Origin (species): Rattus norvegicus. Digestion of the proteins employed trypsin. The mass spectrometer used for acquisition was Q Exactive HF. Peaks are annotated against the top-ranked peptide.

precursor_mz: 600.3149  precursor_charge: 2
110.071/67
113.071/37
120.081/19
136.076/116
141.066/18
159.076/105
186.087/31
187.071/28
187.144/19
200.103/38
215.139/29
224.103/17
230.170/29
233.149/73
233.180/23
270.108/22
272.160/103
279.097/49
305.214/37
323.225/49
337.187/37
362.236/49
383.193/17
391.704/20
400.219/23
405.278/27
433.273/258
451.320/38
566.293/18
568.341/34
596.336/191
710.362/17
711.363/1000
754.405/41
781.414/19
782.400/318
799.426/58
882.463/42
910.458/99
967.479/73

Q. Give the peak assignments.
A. 233.149 [y2], 362.236 [b1], 433.273 [b2], 596.336 [b3], 711.363 [b4], 782.400 [b5], 910.458 [b6], 967.479 [b7], 215.139 [y2-H2O], 272.160 [y3-H2O], 400.219 [y4-H2O], 405.278 [a2], 568.341 [a3], 754.405 [a5], 882.463 [a6], 141.066 [int GT-H2O], 159.076 [int GT], 186.087 [int QG], 187.071 [int DA], 200.103 [int AQ], 279.097 [int YD], 136.076 [imm(Y)], 305.214 [intact tag]

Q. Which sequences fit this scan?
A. [TMTpro]-GAYDAQGTL [99%]

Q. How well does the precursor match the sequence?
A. That is an error of -0.2 ppm, since the calculated m/z is 600.3150.

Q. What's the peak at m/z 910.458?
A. The peak at m/z 910.458 is b6: the first 6 residues (GAYDAQ), charge 1+.